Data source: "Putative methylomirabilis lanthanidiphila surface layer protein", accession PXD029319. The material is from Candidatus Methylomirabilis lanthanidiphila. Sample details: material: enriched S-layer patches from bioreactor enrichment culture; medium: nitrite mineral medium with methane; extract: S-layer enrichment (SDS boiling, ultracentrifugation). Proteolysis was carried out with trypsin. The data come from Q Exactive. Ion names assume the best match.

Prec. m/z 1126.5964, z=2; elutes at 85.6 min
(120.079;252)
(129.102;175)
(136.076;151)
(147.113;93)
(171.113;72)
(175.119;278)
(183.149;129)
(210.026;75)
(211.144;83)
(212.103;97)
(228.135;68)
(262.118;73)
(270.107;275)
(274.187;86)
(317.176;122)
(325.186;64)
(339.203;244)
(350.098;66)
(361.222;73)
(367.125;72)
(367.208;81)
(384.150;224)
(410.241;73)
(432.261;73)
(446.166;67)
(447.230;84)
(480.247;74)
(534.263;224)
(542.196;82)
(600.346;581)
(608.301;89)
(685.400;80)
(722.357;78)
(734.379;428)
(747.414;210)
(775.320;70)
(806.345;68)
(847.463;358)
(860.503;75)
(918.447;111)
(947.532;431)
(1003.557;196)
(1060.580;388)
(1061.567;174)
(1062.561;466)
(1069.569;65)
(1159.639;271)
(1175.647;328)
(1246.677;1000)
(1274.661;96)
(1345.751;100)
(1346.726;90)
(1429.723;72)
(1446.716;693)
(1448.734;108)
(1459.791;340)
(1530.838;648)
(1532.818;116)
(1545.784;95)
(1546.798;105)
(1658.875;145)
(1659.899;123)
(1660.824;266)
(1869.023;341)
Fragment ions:
120.08,F immonium
171.11,int. VA
175.12,y1
183.15,int. PL-CO
211.14,int. PL
212.10,b2
270.11,int. PGD
274.19,y2
339.20,int. PLQ
361.22,y3
367.13,b4-NH3
384.15,b4
410.24,int. PLQA
432.26,y4
480.25,int. PGDPL
600.35,y6
608.30,int. PGDPLQ
722.36,b7
747.41,y7
860.50,y8
947.53,y9
1062.56,y10
1069.57,y21^2
1175.65,y11
1246.68,y12
1345.75,y13
1459.79,y14
1530.84,y15
1658.88,y16
1869.02,y18
Sequences that fit:
1. NPGDPLQANVAIDSLFPAASVR, 99%
Modifications: none; Molecular formula: C99H158N28O32; Monoisotopic mass: 2251.1597 Da; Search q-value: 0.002; From protein: IPTL-CTERM protein sorting domain-containing protein (MELA_00855, A0A564ZIL9); Protein positions: 86-107; Neutral mass: 2251.178 Da; Peptide ends: one end was not made by the enzyme; Stretches of unproven order: G3-D4, P5-L6, P17-A18